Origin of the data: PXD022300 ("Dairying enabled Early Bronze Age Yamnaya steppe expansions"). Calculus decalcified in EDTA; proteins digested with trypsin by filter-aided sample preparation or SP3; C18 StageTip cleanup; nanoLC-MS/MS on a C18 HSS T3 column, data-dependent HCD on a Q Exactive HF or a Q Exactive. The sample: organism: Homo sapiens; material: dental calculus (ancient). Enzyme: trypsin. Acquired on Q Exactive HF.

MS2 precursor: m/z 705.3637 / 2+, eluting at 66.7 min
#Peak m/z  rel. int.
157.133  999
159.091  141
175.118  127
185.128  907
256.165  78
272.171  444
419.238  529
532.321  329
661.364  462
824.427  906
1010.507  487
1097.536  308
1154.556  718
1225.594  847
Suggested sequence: ALAGSWYEIFPR (99%)
PTMs: none
Elemental formula: C68H96N16O17
Theoretical neutral mass: 1408.7139 Da
Error: -0.8 ppm
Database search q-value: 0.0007
Order taken from the database: A1-L2
Interpreted peaks:
157.13  a2
185.13  b2
824.43  y6
1225.59  y10
1154.56  y9
419.24  y3
1010.51  y7
661.36  y5
272.17  y2
532.32  y4
1097.54  y8
159.09  imm. W
175.12  y1
256.17  b3